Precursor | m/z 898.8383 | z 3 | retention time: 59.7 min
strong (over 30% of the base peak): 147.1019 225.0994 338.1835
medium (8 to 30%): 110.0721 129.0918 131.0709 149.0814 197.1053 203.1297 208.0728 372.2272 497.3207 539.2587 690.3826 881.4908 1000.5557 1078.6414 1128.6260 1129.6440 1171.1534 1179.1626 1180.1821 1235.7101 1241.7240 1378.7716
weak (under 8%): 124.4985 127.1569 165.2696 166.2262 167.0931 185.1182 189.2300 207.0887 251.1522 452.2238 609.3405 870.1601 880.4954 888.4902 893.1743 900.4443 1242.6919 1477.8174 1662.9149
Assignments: 497.3207 = y4; 1000.5557 = y8; 1128.6260 = y9 +Q; 1241.7240 = y10 +L; 1378.7716 = y11 +H; 1477.8174 = y12 +V; 1662.9149 = y14 +NA; 888.4902 = y15++ +I; 1078.6414 = y19++; 1179.1626 = y22++ +GGS; 1235.7101 = y23++ +L; 225.0994 = b2 +SH; 338.1835 = b3 +L; 452.2238 = b5 +GG; 539.2587 = b6 +S; 609.3405 = b13++; 207.0887 = b2-H2O; 197.1053 = a2; 893.1743 = prec-NH3+++; 251.1522 = int HL; 110.0721 = imm(H)
Candidate: SHLGGSPGILINAVHLQNEFIPRPK, 99%
Backbone bonds with an ion: 12 of 24
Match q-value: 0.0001
From protein: Altered inheritance of mitochondria protein 32 (AIM32, Q04689)
Protein's organism: Saccharomyces cerevisiae
Observed mass: 2693.493 Da
Residues the ladder does not order: S1-H2, P7-L10, N12-A13, N18-I21, P22-K25

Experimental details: Species sampled: Saccharomyces cerevisiae. Sample details: material: mitochondria; genotype: fmp40 deletion; method: Orbitrap Exploris 480, DDA positive mode. Proteins were digested with trypsin. Tandem mass spectra were obtained by HCD.